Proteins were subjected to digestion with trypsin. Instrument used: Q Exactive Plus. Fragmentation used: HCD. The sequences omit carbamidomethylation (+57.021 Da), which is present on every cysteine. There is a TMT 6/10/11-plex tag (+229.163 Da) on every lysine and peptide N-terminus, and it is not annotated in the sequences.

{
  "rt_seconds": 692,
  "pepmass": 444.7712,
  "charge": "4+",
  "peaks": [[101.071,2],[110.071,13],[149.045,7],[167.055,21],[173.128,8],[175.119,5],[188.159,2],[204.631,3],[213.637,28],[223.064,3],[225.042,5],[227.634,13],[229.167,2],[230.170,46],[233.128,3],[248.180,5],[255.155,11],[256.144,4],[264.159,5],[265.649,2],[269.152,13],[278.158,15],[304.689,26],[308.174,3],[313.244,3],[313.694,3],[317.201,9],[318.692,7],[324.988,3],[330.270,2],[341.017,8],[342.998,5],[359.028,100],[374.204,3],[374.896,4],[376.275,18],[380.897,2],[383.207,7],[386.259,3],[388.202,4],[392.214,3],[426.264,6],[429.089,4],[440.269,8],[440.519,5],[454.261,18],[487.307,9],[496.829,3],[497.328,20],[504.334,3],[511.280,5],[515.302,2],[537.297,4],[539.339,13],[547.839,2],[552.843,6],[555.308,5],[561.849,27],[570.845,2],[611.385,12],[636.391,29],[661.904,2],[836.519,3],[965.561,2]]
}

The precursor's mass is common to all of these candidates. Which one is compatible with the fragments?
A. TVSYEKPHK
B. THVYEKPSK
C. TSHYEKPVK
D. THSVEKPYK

Chosen: D (THSVEKPYK). Match counts for b and y ions: 1 for A, 1 for B, 4 for C and 11 for D.

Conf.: near certain, 99%
Identified fragments: 110.071 = imm(H), 230.170 = cleaved tag, 269.152 = b3-H2O++, 278.158 = b3++, 376.275 = y1, 380.897 = b6+++, 383.207 = b5-H2O++, 392.214 = b5++, 440.269 = parent-H2O++++, 440.519 = parent-H2O++++ isotope, 497.328 = y4++, 537.297 = b3-H2O, 539.339 = y2, 552.843 = y5-H2O++, 555.308 = b3, 561.849 = y5++, 570.845 = b6++, 611.385 = y6++, 636.391 = y3